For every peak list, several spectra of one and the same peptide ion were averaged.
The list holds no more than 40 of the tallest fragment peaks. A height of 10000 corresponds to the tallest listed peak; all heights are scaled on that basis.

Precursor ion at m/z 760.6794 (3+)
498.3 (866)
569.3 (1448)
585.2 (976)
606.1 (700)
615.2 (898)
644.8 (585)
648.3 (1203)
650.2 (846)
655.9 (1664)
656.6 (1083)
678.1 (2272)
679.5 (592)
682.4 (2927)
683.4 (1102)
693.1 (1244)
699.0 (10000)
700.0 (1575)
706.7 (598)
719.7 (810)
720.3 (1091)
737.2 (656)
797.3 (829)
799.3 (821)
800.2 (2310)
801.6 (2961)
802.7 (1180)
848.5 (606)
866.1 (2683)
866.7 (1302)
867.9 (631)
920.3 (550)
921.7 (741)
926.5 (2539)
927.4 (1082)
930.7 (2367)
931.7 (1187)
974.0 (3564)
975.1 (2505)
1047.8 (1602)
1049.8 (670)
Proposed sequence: ADFSEEYKRLDEDLAGYCR, 99%
PTMs: none | Formula: C98H146N26O35S | Theoretical neutral mass: 2279.0165 Da | Source protein: 2',3'-cyclic-nucleotide 3'-phosphodiesterase (Cnp, P13233) | Taxon: Rattus norvegicus | Residues whose order the peaks leave open: R9-D11, Y17-R19
Peak identities:
498.3 (866) y4+
569.3 (1448) y5+
585.2 (976) unassigned
606.1 (700) unassigned
615.2 (898) unassigned
644.8 (585) unassigned
648.3 (1203) unassigned
650.2 (846) unassigned
655.9 (1664) y11++
656.6 (1083) unassigned
678.1 (2272) b11++
679.5 (592) b6+
682.4 (2927) y6+
683.4 (1102) y6+ isotope
693.1 (1244) unassigned
699.0 (10000) y17+++
700.0 (1575) unassigned
706.7 (598) unassigned
719.7 (810) unassigned
720.3 (1091) y12++
737.2 (656) y18+++
797.3 (829) y7+
799.3 (821) unassigned
800.2 (2310) b13++
801.6 (2961) y13++
802.7 (1180) unassigned
848.5 (606) unassigned
866.1 (2683) y14++
866.7 (1302) unassigned
867.9 (631) unassigned
920.3 (550) b16++
921.7 (741) y15-H2O++
926.5 (2539) y8+
927.4 (1082) y8+ isotope
930.7 (2367) y15++
931.7 (1187) unassigned
974.0 (3564) y16++
975.1 (2505) unassigned
1047.8 (1602) y17++
1049.8 (670) unassigned

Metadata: The sample was taken from Rattus norvegicus. Tandem mass spectra were obtained by CID. Fragment m/z values are accurate only to about 0.5.